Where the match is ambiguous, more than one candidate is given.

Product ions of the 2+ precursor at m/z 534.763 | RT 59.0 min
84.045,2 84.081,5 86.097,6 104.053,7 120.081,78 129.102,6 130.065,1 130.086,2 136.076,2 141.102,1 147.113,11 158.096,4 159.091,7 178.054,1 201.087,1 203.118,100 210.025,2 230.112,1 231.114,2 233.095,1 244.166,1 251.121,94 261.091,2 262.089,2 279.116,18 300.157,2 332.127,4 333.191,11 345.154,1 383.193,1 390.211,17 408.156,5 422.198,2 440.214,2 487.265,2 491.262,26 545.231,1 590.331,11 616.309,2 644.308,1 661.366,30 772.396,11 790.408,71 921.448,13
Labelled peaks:
immonium K-NH3 84.081
immonium M 104.053
immonium F 120.081
y1-H2O 129.102
y1-NH3 130.086
y1 147.113
immonium W 159.091
int. Q(deam)A 201.087
int. MQ(deam)-CO 233.095
a2 251.121
int. MQ(deam) 261.091
b2 279.116
int. Q(deam)AV 300.157
int. MQ(deam)A 332.127
y2 333.191
int. TGW 345.154
y3 390.211
b3 408.156
y4 491.262
y5 590.331
y6 661.366
y7-H2O 772.396
y7 790.408
y8 921.448
Best hit: FMQ(deam)AVTGWK, 0.99
PTMs: deamidation on Q3
Molecular formula: C50H73N11O13S
Share of listed intensity explained: 76%
Backbone bonds with an ion: 8 of 8
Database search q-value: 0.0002
Source protein: Angiotensinogen (AGT, P01019)
Position in protein: 245-253
Species: Homo sapiens
Measured neutral mass: 1067.511 Da
Residues whose order the peaks leave open: none

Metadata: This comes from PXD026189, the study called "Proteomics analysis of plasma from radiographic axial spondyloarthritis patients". Source species: Homo sapiens. Sample details: material: depleted plasma; treatment: adalimumab; clinical group: axial spondyloarthritis, responder. Digestion: trypsin. MS used: Q Exactive HF.